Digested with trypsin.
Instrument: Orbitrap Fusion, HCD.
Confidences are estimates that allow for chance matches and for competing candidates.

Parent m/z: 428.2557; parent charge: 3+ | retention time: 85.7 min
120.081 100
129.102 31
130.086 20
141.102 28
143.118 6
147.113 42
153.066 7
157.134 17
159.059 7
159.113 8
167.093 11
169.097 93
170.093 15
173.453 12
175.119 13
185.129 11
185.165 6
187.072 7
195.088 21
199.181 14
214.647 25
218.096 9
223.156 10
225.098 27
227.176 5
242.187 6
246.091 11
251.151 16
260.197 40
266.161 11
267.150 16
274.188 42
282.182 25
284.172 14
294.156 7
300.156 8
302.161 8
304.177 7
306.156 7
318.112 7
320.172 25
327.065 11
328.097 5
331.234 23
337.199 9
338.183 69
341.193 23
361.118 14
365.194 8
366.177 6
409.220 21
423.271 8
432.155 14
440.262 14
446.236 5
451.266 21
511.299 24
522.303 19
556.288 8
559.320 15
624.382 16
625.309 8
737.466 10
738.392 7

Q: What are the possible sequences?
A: ISHLAFSVPAIK (99%)

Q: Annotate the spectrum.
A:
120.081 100 immonium F
129.102 31 y1-H2O
130.086 20 y1-NH3
141.102 28 ?
143.118 6 ?
147.113 42 y1
153.066 7 ?
157.134 17 ?
159.059 7 ?
159.113 8 ?
167.093 11 ?
169.097 93 ?
170.093 15 ?
173.453 12 ?
175.119 13 ?
185.129 11 ?
185.165 6 ?
187.072 7 ?
195.088 21 ?
199.181 14 ?
214.647 25 y4++
218.096 9 ?
223.156 10 ?
225.098 27 ?
227.176 5 ?
242.187 6 y2-H2O
246.091 11 ?
251.151 16 ?
260.197 40 y2
266.161 11 ?
267.150 16 ?
274.188 42 ?
282.182 25 internal PAI
284.172 14 ?
294.156 7 ?
300.156 8 ?
302.161 8 ?
304.177 7 ?
306.156 7 ?
318.112 7 ?
320.172 25 b3-H2O
327.065 11 ?
328.097 5 ?
331.234 23 y3
337.199 9 ?
338.183 69 b3
341.193 23 ?
361.118 14 ?
365.194 8 ?
366.177 6 ?
409.220 21 internal SHLA
423.271 8 a4
432.155 14 ?
440.262 14 ?
446.236 5 ?
451.266 21 b4
511.299 24 ?
522.303 19 b5
556.288 8 ?
559.320 15 ?
624.382 16 ?
625.309 8 ?
737.466 10 ?
738.392 7 b7-H2O

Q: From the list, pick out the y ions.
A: y1, y2, y3 and y4.

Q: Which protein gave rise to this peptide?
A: Chorismate synthase (aroC, D5REH4), residues 237 to 248.